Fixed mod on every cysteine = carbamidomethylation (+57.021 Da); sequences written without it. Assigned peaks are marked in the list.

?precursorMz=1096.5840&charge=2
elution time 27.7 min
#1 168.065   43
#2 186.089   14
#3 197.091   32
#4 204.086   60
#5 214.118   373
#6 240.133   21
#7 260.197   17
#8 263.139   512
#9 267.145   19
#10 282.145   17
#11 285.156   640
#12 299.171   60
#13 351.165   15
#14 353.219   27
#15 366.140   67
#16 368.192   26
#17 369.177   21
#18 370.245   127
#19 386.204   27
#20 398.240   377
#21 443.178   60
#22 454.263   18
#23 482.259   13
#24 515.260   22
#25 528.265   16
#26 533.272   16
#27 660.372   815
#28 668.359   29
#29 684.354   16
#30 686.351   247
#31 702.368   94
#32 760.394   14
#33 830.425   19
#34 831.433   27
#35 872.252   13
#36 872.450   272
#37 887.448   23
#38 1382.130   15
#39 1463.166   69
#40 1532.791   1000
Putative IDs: no reliable match

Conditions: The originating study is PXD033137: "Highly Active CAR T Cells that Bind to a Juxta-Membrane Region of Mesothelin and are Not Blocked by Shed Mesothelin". The sample comes from Homo sapiens. Experimental condition: material: ascites fluid; extract: anti-mesothelin immunoaffinity purified shed mesothelin, trypsin digest; fraction: fraction 3. Digestion of the proteins employed trypsin. The mass spectrometer used for acquisition was Orbitrap Fusion.